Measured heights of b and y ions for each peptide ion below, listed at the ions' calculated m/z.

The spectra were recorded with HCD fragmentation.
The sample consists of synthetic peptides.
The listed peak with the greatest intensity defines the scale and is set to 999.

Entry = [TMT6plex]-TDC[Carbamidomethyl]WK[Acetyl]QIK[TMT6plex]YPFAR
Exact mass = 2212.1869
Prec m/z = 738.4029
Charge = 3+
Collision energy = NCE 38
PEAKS
    175.119,999 (y1)
    246.156,110 (y2)
    331.218,260 (b1)
    393.224,70 (y3)
    446.245,999 (b2)
    481.734,160 (b5++)
    490.277,709 (y4)
    505.803,140 (y6++)
    562.345,140 (y7++)
    606.275,350 (b3)
    626.374,190 (y8++)
    653.341,450 (y5)
    711.427,290 (y9++)
    780.934,769 (b8++)
    792.355,270 (b4)
    804.467,200 (y10++)
    862.466,270 (b9++)
    884.482,480 (y11++)
    941.995,150 (y12++)
    962.460,300 (b5)
    984.526,180 (b11++)
    1010.598,270 (y6)
    1020.045,370 (b12++)
    1090.519,360 (b6)
    1123.682,150 (y7)
    1203.603,160 (b7)
    1251.741,210 (y8)
    1421.847,80 (y9)

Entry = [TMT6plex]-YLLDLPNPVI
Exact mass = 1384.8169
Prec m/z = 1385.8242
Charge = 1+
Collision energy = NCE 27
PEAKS
    328.223,90 (y3)
    393.234,40 (b1)
    506.318,90 (b2)
    539.319,130 (y5)
    619.402,130 (b3)
    652.403,50 (y6)
    734.429,749 (b4)
    847.513,999 (b5)
    944.565,70 (b6)
    993.598,20 (y9)
    1058.608,310 (b7)
    1155.661,40 (b8)
    1254.729,190 (b9)

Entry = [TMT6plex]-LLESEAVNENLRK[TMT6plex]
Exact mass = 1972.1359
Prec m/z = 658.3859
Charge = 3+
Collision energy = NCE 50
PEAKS
    266.692,30 (y2++)
    323.234,30 (y3++)
    343.254,999 (b1)
    376.276,739 (y1)
    380.256,40 (y4++)
    456.338,500 (b2)
    532.377,40 (y2)
    585.381,709 (b3)
    672.413,480 (b4)
    759.504,60 (y4)
    801.456,799 (b5)
    872.493,360 (b6)
    888.546,40 (y5)
    971.561,40 (b7)
    1002.589,70 (y6)
    1101.658,50 (y7)
    1388.770,30 (y10)

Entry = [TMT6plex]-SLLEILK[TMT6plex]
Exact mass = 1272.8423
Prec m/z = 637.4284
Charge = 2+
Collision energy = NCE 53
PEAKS
    317.202,999 (b1)
    376.276,320 (y1)
    430.286,619 (b2)
    489.360,140 (y2)
    543.370,320 (b3)
    602.444,50 (y3)
    672.413,360 (b4)
    731.486,20 (y4)
    785.497,30 (b5)

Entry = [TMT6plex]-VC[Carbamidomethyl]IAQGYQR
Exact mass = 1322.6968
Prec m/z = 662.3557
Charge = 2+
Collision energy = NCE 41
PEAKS
    175.119,859 (y1)
    303.178,120 (y2)
    329.239,549 (b1)
    418.225,20 (y7++)
    466.241,60 (y3)
    489.269,999 (b2)
    523.262,190 (y4)
    602.353,659 (b3)
    651.321,100 (y5)
    673.390,619 (b4)
    722.358,240 (y6)
    801.449,310 (b5)
    835.442,150 (y7)
    858.471,420 (b6)
    995.473,410 (y8)
    1021.534,50 (b7)

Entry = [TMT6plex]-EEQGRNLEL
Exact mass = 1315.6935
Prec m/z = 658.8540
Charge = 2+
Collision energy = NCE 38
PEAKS
    359.213,416 (b1)
    415.222,500 (b5++)
    472.243,416 (b6++)
    488.255,416 (b2)
    528.785,333 (b7++)
    593.307,999 (b8++)
    616.314,333 (b3)
    673.335,250 (b4)
    701.394,83 (y6)
    829.453,333 (y7)
    958.495,333 (y8)